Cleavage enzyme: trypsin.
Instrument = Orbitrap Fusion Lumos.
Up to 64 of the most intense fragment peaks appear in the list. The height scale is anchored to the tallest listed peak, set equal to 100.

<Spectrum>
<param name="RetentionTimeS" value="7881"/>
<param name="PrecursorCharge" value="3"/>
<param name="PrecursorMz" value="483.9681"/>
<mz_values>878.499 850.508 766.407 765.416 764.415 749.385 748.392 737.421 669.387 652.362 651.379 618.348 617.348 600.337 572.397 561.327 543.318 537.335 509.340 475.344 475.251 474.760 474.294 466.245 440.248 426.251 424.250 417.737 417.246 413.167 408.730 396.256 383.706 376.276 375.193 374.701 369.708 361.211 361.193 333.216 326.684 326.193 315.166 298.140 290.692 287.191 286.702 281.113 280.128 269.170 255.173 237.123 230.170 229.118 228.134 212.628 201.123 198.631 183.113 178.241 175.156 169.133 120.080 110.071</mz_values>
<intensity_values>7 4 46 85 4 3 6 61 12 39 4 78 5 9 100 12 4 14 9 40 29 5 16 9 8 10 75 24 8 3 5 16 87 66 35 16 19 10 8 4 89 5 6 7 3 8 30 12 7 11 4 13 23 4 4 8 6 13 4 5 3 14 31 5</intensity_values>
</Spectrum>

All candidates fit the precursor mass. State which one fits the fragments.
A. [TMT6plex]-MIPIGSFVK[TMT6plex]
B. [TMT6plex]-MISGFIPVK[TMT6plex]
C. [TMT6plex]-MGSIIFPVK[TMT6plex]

B, peptide [TMT6plex]-MISGFIPVK[TMT6plex].

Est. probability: 99%
Matched peaks: 120.08 F immonium, 230.17 intact tag, 286.70 y3++, 333.22 a1, 361.21 b1, 376.28 y1, 474.29 b2, 475.34 y2, 543.32 b3-H2O, 561.33 b3, 572.40 y3, 600.34 b4-H2O, 618.35 b4, 737.42 a5, 765.42 b5, 850.51 a6, 878.50 b6